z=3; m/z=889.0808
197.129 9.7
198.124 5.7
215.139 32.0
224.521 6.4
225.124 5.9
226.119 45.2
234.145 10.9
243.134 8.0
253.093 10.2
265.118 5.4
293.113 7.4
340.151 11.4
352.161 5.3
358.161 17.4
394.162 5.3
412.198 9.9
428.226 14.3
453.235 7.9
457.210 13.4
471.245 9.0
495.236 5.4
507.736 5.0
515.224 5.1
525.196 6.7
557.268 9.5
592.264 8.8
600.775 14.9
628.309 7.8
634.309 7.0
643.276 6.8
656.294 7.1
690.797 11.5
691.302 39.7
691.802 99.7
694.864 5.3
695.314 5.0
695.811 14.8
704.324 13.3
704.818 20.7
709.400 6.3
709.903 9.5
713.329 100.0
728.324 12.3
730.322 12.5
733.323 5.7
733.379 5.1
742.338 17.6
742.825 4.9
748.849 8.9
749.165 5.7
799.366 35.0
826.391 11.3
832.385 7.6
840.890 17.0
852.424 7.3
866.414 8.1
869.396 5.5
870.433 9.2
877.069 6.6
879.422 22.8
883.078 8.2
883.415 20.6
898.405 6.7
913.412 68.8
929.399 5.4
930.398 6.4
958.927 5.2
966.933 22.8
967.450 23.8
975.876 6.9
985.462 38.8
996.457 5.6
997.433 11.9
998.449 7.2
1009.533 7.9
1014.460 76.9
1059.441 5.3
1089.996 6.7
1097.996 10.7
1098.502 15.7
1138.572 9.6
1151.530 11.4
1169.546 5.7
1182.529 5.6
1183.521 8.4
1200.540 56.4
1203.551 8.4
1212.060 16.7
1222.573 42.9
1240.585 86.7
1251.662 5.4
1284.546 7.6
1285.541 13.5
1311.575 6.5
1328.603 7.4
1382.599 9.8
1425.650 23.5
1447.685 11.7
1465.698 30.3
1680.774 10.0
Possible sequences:
1. EIDLYVHDPSAPQWTNGGQEGHSK (confidence 99%)
Formula: C116H169N33O40
Theoretical neutral mass: 2664.2205 Da
Precursor error: +0.0 ppm
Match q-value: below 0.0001
Precursor neutral mass: 2664.221 Da
Order not shown by the fragments: E1-I2, P9-S10, G17-Q19, G21-H22, S23-K24
Peak identities: [(198.12, "int. PQ-CO"), (215.14, "a2"), (225.12, "b2-H2O"), (226.12, "int. PQ"), (234.15, "y2"), (243.13, "b2"), (253.09, "int. HD"), (340.15, "b3-H2O"), (352.16, "int. VHD"), (358.16, "b3"), (412.20, "int. PQW"), (428.23, "y4"), (453.24, "b4-H2O"), (457.21, "y9^2"), (471.25, "b4"), (507.74, "y10^2"), (515.22, "int. YVHD"), (557.27, "y5"), (592.26, "y11-NH3^2"), (600.78, "y11^2"), (634.31, "b5"), (656.29, "y12-NH3^2"), (704.32, "y13-H2O^2"), (704.82, "y13-NH3^2"), (713.33, "y13^2"), (733.38, "b6"), (748.85, "y14^2"), (799.37, "y8"), (826.39, "b14^2"), (832.39, "y16-NH3^2"), (840.89, "y16^2"), (852.42, "b7-H2O"), (870.43, "b7"), (883.08, "precursor-H2O^3"), (883.42, "precursor-H2O^3 M+1"), (898.41, "y17^2"), (913.41, "y9"), (966.93, "y18^2"), (967.45, "b8-H2O"), (985.46, "b8"), (996.46, "y10-H2O"), (997.43, "y10-NH3"), (1014.46, "y10"), (1098.00, "y20^2"), (1098.50, "y20^2 M+1"), (1151.53, "b10-H2O"), (1169.55, "b10"), (1182.53, "y11-H2O"), (1183.52, "y11-NH3"), (1200.54, "y11"), (1203.55, "y22-NH3^2"), (1212.06, "y22^2"), (1222.57, "b11-H2O"), (1240.59, "b11"), (1311.58, "y12-NH3"), (1328.60, "y12"), (1425.65, "y13"), (1447.69, "b13-H2O"), (1465.70, "b13"), (1680.77, "y16")]

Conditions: The sample is from Drosophila melanogaster. Digestion of the proteins employed trypsin. Fragmentation: HCD; instrument: Q Exactive Plus.